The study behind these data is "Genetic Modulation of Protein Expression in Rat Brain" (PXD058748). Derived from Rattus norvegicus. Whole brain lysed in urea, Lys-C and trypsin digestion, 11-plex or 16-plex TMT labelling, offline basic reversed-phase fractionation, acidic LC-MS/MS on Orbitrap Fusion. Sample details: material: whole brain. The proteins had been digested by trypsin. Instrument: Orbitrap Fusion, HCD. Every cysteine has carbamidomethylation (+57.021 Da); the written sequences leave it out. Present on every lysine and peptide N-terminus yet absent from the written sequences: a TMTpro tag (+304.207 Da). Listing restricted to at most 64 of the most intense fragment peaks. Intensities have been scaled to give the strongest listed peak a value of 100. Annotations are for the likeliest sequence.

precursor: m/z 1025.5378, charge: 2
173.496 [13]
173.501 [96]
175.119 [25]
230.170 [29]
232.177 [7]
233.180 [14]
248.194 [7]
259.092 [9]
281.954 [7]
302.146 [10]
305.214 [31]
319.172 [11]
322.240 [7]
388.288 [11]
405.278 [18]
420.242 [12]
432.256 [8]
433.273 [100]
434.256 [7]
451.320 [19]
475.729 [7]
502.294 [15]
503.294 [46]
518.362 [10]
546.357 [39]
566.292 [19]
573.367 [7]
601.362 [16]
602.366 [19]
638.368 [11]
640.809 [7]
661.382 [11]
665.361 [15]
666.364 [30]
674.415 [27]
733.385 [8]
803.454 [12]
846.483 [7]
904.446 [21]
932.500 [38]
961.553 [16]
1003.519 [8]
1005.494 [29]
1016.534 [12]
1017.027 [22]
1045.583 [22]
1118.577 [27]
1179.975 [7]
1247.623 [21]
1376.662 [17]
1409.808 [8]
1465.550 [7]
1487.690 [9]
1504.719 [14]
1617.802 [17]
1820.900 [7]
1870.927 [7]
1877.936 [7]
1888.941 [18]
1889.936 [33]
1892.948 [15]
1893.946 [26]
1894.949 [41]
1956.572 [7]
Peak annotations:
mz,ion
175.119,y1 +R
319.172,y3 +SG
432.256,y4 +L
503.294,y5 +A
733.385,y7 +TE
904.446,y9 +GN
1005.494,y10 +T
1118.577,y11 +I
1247.623,y12 +E
1376.662,y13 +E
1504.719,y14 +Q
1617.802,y15 +I
433.273,b1 +Q
546.357,b2 +I
674.415,b3 +Q
803.454,b4 +E
932.500,b5 +E
1045.583,b6 +I
302.146,y3-NH3
1487.690,y14-NH3
405.278,a1
518.362,a2
1016.534,precursor-H2O^2
1017.027,precursor-NH3^2
259.092,EE internal
305.214,cleaved tag
Leading candidate: QIQEEITGNTEALSGR
Confidence: 0.99
Formula: C79[13C]7H145N23[15N]2O32
Precursor error: -2.6 ppm
Backbone bonds with an ion: 12 of 15
Source protein: Alpha-parvin (Parva, Q9HB97)
Protein positions: 229-244
Observed mass: 2049.061 Da